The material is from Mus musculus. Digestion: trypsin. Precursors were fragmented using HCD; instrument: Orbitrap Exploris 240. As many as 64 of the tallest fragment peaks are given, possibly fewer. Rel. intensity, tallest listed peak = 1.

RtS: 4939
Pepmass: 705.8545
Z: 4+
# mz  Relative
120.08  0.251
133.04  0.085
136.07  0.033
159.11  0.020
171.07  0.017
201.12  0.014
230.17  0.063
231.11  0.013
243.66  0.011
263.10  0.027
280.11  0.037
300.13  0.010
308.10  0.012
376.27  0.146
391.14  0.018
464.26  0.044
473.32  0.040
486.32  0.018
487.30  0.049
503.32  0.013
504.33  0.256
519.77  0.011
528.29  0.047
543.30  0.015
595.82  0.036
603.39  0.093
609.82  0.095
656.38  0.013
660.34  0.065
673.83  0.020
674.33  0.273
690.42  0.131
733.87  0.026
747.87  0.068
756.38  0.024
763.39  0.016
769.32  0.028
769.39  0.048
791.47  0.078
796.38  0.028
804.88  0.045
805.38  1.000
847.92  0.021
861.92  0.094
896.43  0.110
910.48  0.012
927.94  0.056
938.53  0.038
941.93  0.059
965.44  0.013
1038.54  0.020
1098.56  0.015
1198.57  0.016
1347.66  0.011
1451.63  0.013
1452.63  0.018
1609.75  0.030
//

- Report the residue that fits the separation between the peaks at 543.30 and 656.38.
  The interval measures 113.08 and matches leucine or isoleucine (L/I), residue mass 113.08.

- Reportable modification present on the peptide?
  Yes. To report: a TMT 6/10/11-plex tag on the N-terminus, carbamidomethylation on C15 and a TMT 6/10/11-plex tag on K21.

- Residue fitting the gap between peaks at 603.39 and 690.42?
  The residue mass of serine (S) is 87.03, which matches the gap of 87.03.

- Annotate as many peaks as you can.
  * 376.27 = y1+
* 504.33 = y2+
* 603.39 = y3+
* 690.42 = y4+
* 791.47 = y5+
* 938.53 = y6+
* 1098.56 = y7+
* 543.30 = b4+
* 656.38 = b5+
* 464.26 = b7++
* 528.29 = b9++
* 609.82 = b10++
* 1347.66 = b11+
* 674.33 = b11++
* 747.87 = b12++
* 1609.75 = b13+
* 805.38 = b13++
* 861.92 = b14++
* 941.93 = b15++
* 486.32 = y2-H2O+
* 487.30 = y2-NH3+
* 910.48 = b7-NH3+
* 1038.54 = b9-NH3+
* 519.77 = b9-NH3++
* 796.38 = b13-H2O++
* 263.10 = internal FD
* 280.11 = internal C[Carbamidomethyl]F-CO
* 308.10 = internal C[Carbamidomethyl]F
* 120.08 = immonium F
* 133.04 = immonium C(cam)
* 136.07 = immonium Y
* 230.17 = cleaved tag

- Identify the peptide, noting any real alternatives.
  [TMT6plex]-GGQALRDAGYEFDIC[Carbamidomethyl]FTSVQK[TMT6plex]
Estimated probability: 99%

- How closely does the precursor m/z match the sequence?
  Since the calculated m/z is 705.8652, the error works out to -15.2 ppm.

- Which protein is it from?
  Phosphoglycerate mutase 1 (Pgam1, Q9DBJ1), residues 41 to 61.

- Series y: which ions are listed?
  y1, y2, y3, y4, y5, y6 and y7.